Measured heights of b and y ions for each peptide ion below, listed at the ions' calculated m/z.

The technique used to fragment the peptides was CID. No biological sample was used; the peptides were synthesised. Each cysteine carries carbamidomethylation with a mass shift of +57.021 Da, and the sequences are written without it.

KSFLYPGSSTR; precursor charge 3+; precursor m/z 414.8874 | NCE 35
175.12 Th / 15 = y1
182.10 Th / 3 = y3++
182.10 Th / 3 = b3++
216.13 Th / 3 = b2
225.62 Th / 16 = y4++
254.13 Th / 2 = y5++
276.17 Th / 11 = y2
302.66 Th / 999 = y6++
320.18 Th / 128 = b5++
363.20 Th / 43 = y3
363.20 Th / 43 = b3
368.71 Th / 88 = b6++
384.19 Th / 57 = y7++
397.22 Th / 126 = b7++
440.73 Th / 51 = y8++
440.73 Th / 51 = b8++
450.23 Th / 54 = y4
476.29 Th / 274 = b4
484.25 Th / 14 = b9++
507.25 Th / 109 = y5
514.26 Th / 19 = y9++
534.77 Th / 9 = b10++
557.78 Th / 28 = y10++
604.30 Th / 184 = y6
639.35 Th / 706 = b5
767.37 Th / 1 = y7
793.42 Th / 14 = b7
880.45 Th / 2 = y8
880.46 Th / 2 = b8

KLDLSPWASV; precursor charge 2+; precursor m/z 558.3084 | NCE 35
205.12 Th / 338 = y2
242.19 Th / 36 = b2
276.16 Th / 78 = y3
279.17 Th / 3 = b5++
357.21 Th / 43 = b3
456.25 Th / 181 = b8++
462.23 Th / 45 = y4
470.30 Th / 612 = b4
499.77 Th / 999 = b9++
646.32 Th / 508 = y6
654.38 Th / 29 = b6
759.40 Th / 46 = y7
840.46 Th / 269 = b7
874.43 Th / 34 = y8
911.50 Th / 802 = b8
987.51 Th / 7 = y9
998.53 Th / 250 = b9

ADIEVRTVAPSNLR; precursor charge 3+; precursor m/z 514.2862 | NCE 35
175.12 Th / 8 = y1
187.07 Th / 36 = b2
245.14 Th / 2 = y4++
288.20 Th / 6 = y2
293.67 Th / 565 = y5++
300.16 Th / 53 = b3
329.19 Th / 376 = y6++
342.69 Th / 23 = b6++
378.72 Th / 11 = y7++
393.21 Th / 48 = b7++
402.25 Th / 33 = y3
429.20 Th / 186 = b4
429.25 Th / 186 = y8++
442.75 Th / 987 = b8++
478.26 Th / 999 = b9++
489.28 Th / 97 = y4
507.30 Th / 75 = y9++
526.79 Th / 17 = b10++
528.27 Th / 30 = b5
556.83 Th / 183 = y10++
570.31 Th / 14 = b11++
586.33 Th / 979 = y5
621.35 Th / 393 = y11++
627.33 Th / 7 = b12++
657.37 Th / 991 = y6
677.89 Th / 311 = y12++
684.37 Th / 53 = b6
735.41 Th / 53 = y13++
756.44 Th / 25 = y7
785.42 Th / 79 = b7
857.48 Th / 33 = y8
884.48 Th / 173 = b8
955.52 Th / 175 = b9

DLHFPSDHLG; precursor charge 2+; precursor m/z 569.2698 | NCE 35
189.12 Th / 18 = y2
229.12 Th / 10 = b2
313.15 Th / 1 = y6++
326.18 Th / 44 = y3
349.17 Th / 23 = b6++
366.18 Th / 316 = b3
386.68 Th / 9 = y7++
441.21 Th / 15 = y4
455.21 Th / 999 = y8++
475.21 Th / 548 = b8++
511.76 Th / 278 = y9++
513.25 Th / 280 = b4
528.24 Th / 26 = y5
531.75 Th / 402 = b9++
610.30 Th / 7 = b5
625.29 Th / 563 = y6
697.33 Th / 39 = b6
772.36 Th / 403 = y7
812.36 Th / 97 = b7
909.42 Th / 38 = y8
949.42 Th / 104 = b8
1022.51 Th / 1 = y9
1062.50 Th / 1 = b9

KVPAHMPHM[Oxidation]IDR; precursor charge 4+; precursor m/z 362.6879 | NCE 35
114.59 Th / 1 = b2++
163.12 Th / 1 = b3++
175.12 Th / 55 = y1
178.44 Th / 1 = b5+++
202.12 Th / 7 = y3++
222.12 Th / 2 = b6+++
228.17 Th / 10 = b2
254.48 Th / 4 = b7+++
262.13 Th / 14 = y6+++
267.16 Th / 132 = b5++
275.64 Th / 184 = y4++
290.15 Th / 78 = y2
300.16 Th / 75 = b8+++
305.81 Th / 61 = y7+++
325.22 Th / 39 = b3
332.68 Th / 54 = b6++
344.17 Th / 290 = y5++
349.17 Th / 121 = b9+++
351.50 Th / 119 = y8+++
375.18 Th / 12 = y9+++
381.21 Th / 18 = b7++
392.69 Th / 602 = y6++
396.26 Th / 28 = b4
403.23 Th / 111 = y3
407.53 Th / 999 = y10+++
425.21 Th / 40 = b11+++
440.55 Th / 268 = y11+++
449.74 Th / 416 = b8++
458.21 Th / 296 = y7++
523.26 Th / 16 = b9++
526.74 Th / 52 = y8++
533.32 Th / 35 = b5
550.27 Th / 77 = y4
562.26 Th / 22 = y9++
579.80 Th / 1 = b10++
637.31 Th / 1 = b11++
660.32 Th / 1 = y11++
664.36 Th / 2 = b6
687.32 Th / 7 = y5
761.41 Th / 1 = b7
784.38 Th / 8 = y6
915.42 Th / 1 = y7

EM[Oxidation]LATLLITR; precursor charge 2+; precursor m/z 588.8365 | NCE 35
175.12 Th / 23 = y1
276.17 Th / 546 = y2
277.09 Th / 121 = b2
308.21 Th / 16 = y5++
358.74 Th / 2 = y6++
389.25 Th / 882 = y3
390.17 Th / 183 = b3
394.26 Th / 1 = y7++
450.80 Th / 18 = y8++
461.21 Th / 70 = b4
502.33 Th / 872 = y4
562.25 Th / 46 = b5
615.42 Th / 728 = y5
675.34 Th / 42 = b6
716.47 Th / 999 = y6
787.50 Th / 393 = y7
788.42 Th / 190 = b7
900.59 Th / 329 = y8
901.51 Th / 170 = b8
1002.55 Th / 18 = b9
1047.62 Th / 2 = y9

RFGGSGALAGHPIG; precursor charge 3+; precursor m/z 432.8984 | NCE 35
181.10 Th / 4 = b3++
189.12 Th / 11 = y2
212.12 Th / 12 = y4++
240.63 Th / 5 = y5++
253.13 Th / 2 = b5++
276.15 Th / 84 = y6++
281.64 Th / 16 = b6++
286.18 Th / 44 = y3
304.18 Th / 17 = b2
317.16 Th / 172 = b7++
332.69 Th / 310 = y7++
361.20 Th / 23 = b3
368.21 Th / 17 = y8++
373.70 Th / 685 = b8++
396.72 Th / 56 = y9++
409.22 Th / 999 = b9++
418.22 Th / 48 = b4
423.24 Th / 79 = y4
437.73 Th / 5 = b10++
440.24 Th / 1 = y10++
480.26 Th / 854 = y5
497.26 Th / 10 = y12++
505.25 Th / 10 = b5
506.26 Th / 96 = b11++
551.29 Th / 621 = y6
554.79 Th / 44 = b12++
562.27 Th / 57 = b6
611.33 Th / 223 = b13++
633.31 Th / 334 = b7
664.38 Th / 94 = y7
735.41 Th / 8 = y8
746.39 Th / 107 = b8
792.44 Th / 3 = y9
993.51 Th / 1 = y12

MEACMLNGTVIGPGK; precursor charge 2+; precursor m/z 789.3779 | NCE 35
261.09 Th / 80 = b2
301.19 Th / 233 = y3
332.13 Th / 160 = b3
358.21 Th / 999 = y4
471.29 Th / 587 = y5
478.28 Th / 26 = y10++
492.16 Th / 104 = b4
543.80 Th / 30 = y11++
570.36 Th / 227 = y6
623.20 Th / 244 = b5
659.34 Th / 458 = y13++
671.41 Th / 158 = y7
723.86 Th / 74 = y14++
728.43 Th / 556 = y8
736.28 Th / 444 = b6
842.47 Th / 941 = y9
850.33 Th / 190 = b7
907.35 Th / 58 = b8
955.56 Th / 630 = y10
1008.39 Th / 89 = b9
1086.60 Th / 322 = y11
1107.46 Th / 249 = b10
1220.55 Th / 639 = b11
1246.63 Th / 159 = y12
1277.57 Th / 185 = b12
1317.67 Th / 174 = y13
1374.62 Th / 17 = b13
1431.64 Th / 70 = b14

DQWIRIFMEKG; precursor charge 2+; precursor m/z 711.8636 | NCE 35
204.13 Th / 32 = y2
244.09 Th / 82 = b2
306.15 Th / 10 = y5++
333.18 Th / 55 = y3
350.18 Th / 54 = b5++
430.17 Th / 86 = b3
464.22 Th / 112 = y4
480.26 Th / 44 = b7++
497.28 Th / 28 = y8++
543.26 Th / 89 = b4
590.32 Th / 161 = y9++
610.30 Th / 95 = b9++
611.29 Th / 173 = y5
654.35 Th / 999 = y10++
674.35 Th / 859 = b10++
699.36 Th / 333 = b5
724.37 Th / 67 = y6
812.44 Th / 183 = b6
880.47 Th / 185 = y7
959.51 Th / 331 = b7
993.55 Th / 110 = y8
1090.55 Th / 351 = b8
1179.63 Th / 81 = y9
1219.59 Th / 607 = b9
1307.69 Th / 4 = y10

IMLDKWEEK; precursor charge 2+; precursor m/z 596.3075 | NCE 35
245.13 Th / 209 = b2
276.16 Th / 197 = y2
296.14 Th / 4 = y4++
301.17 Th / 2 = b5++
358.22 Th / 34 = b3
360.19 Th / 35 = y5++
405.20 Th / 20 = y3
417.70 Th / 26 = y6++
458.73 Th / 6 = b7++
473.24 Th / 120 = b4
474.25 Th / 505 = y7++
523.25 Th / 8 = b8++
539.77 Th / 575 = y8++
591.28 Th / 89 = y4
601.34 Th / 8 = b5
719.37 Th / 299 = y5
787.42 Th / 70 = b6
834.40 Th / 371 = y6
916.46 Th / 436 = b7
947.48 Th / 999 = y7
1045.50 Th / 141 = b8
1078.52 Th / 86 = y8

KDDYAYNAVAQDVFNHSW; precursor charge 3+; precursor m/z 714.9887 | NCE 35
205.10 Th / 22 = y1
215.10 Th / 2 = y3++
244.13 Th / 14 = b2
261.61 Th / 2 = b4++
272.12 Th / 1 = y4++
292.13 Th / 68 = y2
297.13 Th / 2 = b5++
345.65 Th / 2 = y5++
359.16 Th / 17 = b3
378.66 Th / 9 = b6++
395.19 Th / 19 = y6++
429.19 Th / 85 = y3
435.69 Th / 36 = b7++
452.70 Th / 13 = y7++
471.20 Th / 246 = b8++
516.73 Th / 123 = y8++
520.74 Th / 288 = b9++
522.22 Th / 64 = b4
543.23 Th / 272 = y4
552.25 Th / 259 = y9++
556.26 Th / 203 = b10++
593.26 Th / 114 = b5
601.78 Th / 87 = y10++
620.29 Th / 174 = b11++
637.30 Th / 66 = y11++
677.80 Th / 413 = b12++
690.30 Th / 684 = y5
694.32 Th / 77 = y12++
727.33 Th / 164 = b13++
756.32 Th / 93 = b6
775.85 Th / 26 = y13++
789.37 Th / 194 = y6
800.87 Th / 207 = b14++
811.37 Th / 21 = y14++
857.89 Th / 134 = b15++
870.36 Th / 95 = b7
892.90 Th / 10 = y15++
904.39 Th / 336 = y7
926.42 Th / 442 = b16++
941.40 Th / 359 = b8
950.42 Th / 14 = y16++
969.93 Th / 999 = b17++
1007.93 Th / 34 = y17++
1032.45 Th / 245 = y8
1040.47 Th / 277 = b9
1103.49 Th / 326 = y9
1111.51 Th / 113 = b10
1202.56 Th / 36 = y10
1239.56 Th / 20 = b11
1273.60 Th / 7 = y11
1354.59 Th / 13 = b12
1387.64 Th / 1 = y12
1453.66 Th / 2 = b13

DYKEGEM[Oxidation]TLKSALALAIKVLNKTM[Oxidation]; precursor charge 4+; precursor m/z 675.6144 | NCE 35
198.10 Th / 3 = y3++
204.10 Th / 2 = b3++
255.12 Th / 7 = y4++
267.10 Th / 64 = y2
279.10 Th / 85 = b2
283.83 Th / 43 = y7+++
297.13 Th / 48 = b5++
321.53 Th / 8 = y8+++
345.21 Th / 13 = y9+++
361.20 Th / 20 = y6++
382.90 Th / 19 = y10+++
395.20 Th / 70 = y3
404.53 Th / 11 = b10+++
407.19 Th / 51 = b3
425.25 Th / 124 = y7++
433.54 Th / 35 = b11+++
435.17 Th / 41 = b7++
444.28 Th / 52 = y12+++
457.21 Th / 56 = b12+++
481.79 Th / 60 = y8++
494.91 Th / 40 = b13+++
509.24 Th / 287 = y4
517.31 Th / 87 = y9++
518.59 Th / 92 = b14+++
536.24 Th / 144 = b4
539.66 Th / 72 = y15+++
542.24 Th / 62 = b9++
556.28 Th / 101 = b15+++
577.36 Th / 95 = y16+++
593.26 Th / 259 = b5
606.28 Th / 999 = b10++
609.37 Th / 184 = y11++
617.66 Th / 163 = b17+++
622.32 Th / 433 = y5
649.80 Th / 204 = b11++
660.05 Th / 996 = y18+++
660.36 Th / 996 = b18+++
665.91 Th / 66 = y12++
685.32 Th / 84 = b12++
693.38 Th / 130 = b19+++
701.43 Th / 102 = y13++
703.07 Th / 100 = y19+++
721.39 Th / 517 = y6
722.07 Th / 765 = y20+++
722.30 Th / 765 = b6
731.07 Th / 97 = b20+++
741.86 Th / 59 = b13++
744.94 Th / 410 = y14++
777.38 Th / 333 = b14++
807.79 Th / 542 = y22+++
808.99 Th / 420 = y15++
811.79 Th / 143 = b22+++
833.92 Th / 191 = b15++
845.47 Th / 265 = b23+++
849.49 Th / 239 = y7
865.53 Th / 99 = y16++
869.33 Th / 466 = b7
869.44 Th / 466 = b16++
916.06 Th / 57 = y17++
925.98 Th / 125 = b17++
962.57 Th / 61 = y8
970.38 Th / 59 = b8
989.58 Th / 21 = y18++
990.03 Th / 55 = b18++
1033.61 Th / 58 = y9
1039.56 Th / 39 = b19++
1082.61 Th / 17 = y20++
1083.47 Th / 86 = b9
1146.69 Th / 18 = y10
1153.13 Th / 34 = b21++
1211.56 Th / 15 = b10
1217.73 Th / 4 = y11
1267.70 Th / 3 = b23++
1292.71 Th / 1 = y23++
1298.59 Th / 4 = b11
1369.63 Th / 5 = b12
1482.71 Th / 6 = b13
1553.75 Th / 1 = b14
1666.84 Th / 1 = b15
1737.87 Th / 2 = b16
1850.96 Th / 1 = b17

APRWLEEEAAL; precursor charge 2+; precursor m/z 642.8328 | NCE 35
203.14 Th / 25 = y2
274.18 Th / 9 = y3
325.20 Th / 29 = b3
377.21 Th / 5 = b6++
403.22 Th / 15 = y4
441.73 Th / 17 = b7++
506.25 Th / 125 = b8++
511.28 Th / 59 = b4
541.77 Th / 649 = b9++
577.29 Th / 999 = b10++
607.31 Th / 10 = y10++
624.36 Th / 118 = b5
661.30 Th / 13 = y6
753.40 Th / 50 = b6
774.39 Th / 6 = y7
882.45 Th / 44 = b7
960.47 Th / 7 = y8
1011.49 Th / 62 = b8
1082.53 Th / 127 = b9
1116.57 Th / 2 = y9
1153.56 Th / 35 = b10